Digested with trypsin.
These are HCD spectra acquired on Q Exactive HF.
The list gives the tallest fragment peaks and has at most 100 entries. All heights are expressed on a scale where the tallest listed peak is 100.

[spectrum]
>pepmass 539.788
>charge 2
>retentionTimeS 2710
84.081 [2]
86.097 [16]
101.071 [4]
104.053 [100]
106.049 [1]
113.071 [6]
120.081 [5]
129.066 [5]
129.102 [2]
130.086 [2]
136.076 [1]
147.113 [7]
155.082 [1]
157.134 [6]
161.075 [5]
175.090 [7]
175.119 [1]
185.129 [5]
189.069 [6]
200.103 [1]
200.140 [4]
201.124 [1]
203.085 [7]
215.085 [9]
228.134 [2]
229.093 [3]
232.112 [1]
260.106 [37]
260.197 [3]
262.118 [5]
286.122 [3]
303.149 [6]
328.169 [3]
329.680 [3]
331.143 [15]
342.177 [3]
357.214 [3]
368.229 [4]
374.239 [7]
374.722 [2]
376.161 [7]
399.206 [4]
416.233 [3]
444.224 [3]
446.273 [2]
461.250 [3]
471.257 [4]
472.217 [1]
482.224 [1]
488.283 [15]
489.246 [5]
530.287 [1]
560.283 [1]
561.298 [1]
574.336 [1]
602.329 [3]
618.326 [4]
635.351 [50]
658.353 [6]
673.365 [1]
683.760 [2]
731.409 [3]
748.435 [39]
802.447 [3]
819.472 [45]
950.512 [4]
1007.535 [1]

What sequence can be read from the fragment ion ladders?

Since the precursor at m/z 539.788 has charge 2+, its neutral mass is 1077.561 Da.

The y series goes from the C-terminus, and its starting value is water plus a proton (19.018):
y1 147.113: +128.095 = K
y2 260.197: +113.084 = L/I
y3 374.239: +114.042 = N
y4 488.283: +114.044 = N
y5 635.351: +147.068 = F
y6 748.435: +113.084 = L/I
y7 819.472: +71.037 = A
y8 950.512: +131.040 = M
y9 1007.535: +57.023 = G
Gap from the last y ion to MH+: 71.03 = A

b-ion series, N-terminus onward, starting at 1.007 (a proton):
b ion 129.066: +128.059 = a gap consistent with Q, or A + G
b ion 260.106: +131.040 = M
b ion 331.143: +71.037 = A
b ion 444.224: +113.081 = L/I

The peptide matched here is AGMALFNNLK; its mass is calculated as 1077.564 Da. The ladders do not distinguish L from I.

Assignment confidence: 0.99
Fragment assignments: {"imm. K-NH3": 84.08, "imm. L/I": 86.10, "a2": 101.07, "imm. M": 104.05, "imm. F": 120.08, "b2": 129.07, "y1-H2O": 129.10, "y1-NH3": 130.09, "y1": 147.11, "internal-AL-CO": 157.13, "internal-GM-CO": 161.08, "internal-MA-CO": 175.09, "internal-AL": 185.13, "internal-GM": 189.07, "internal-NL-CO": 200.14, "internal-MA": 203.09, "internal-NL": 228.13, "internal-NN": 229.09, "a3": 232.11, "b3": 260.11, "y2": 260.20, "internal-FN": 262.12, "a4": 303.15, "b4": 331.14, "internal-NNL": 342.18, "y3-NH3": 357.21, "y3": 374.24, "y6 2+": 374.72, "internal-FNN": 376.16, "a5": 416.23, "b5": 444.22, "y4-NH3": 471.26, "y4": 488.28, "internal-LFNN": 489.25, "y5-NH3": 618.33, "y5": 635.35, "y6-NH3": 731.41, "y6": 748.44, "y7-NH3": 802.45, "y7": 819.47, "y8": 950.51, "y9": 1007.54}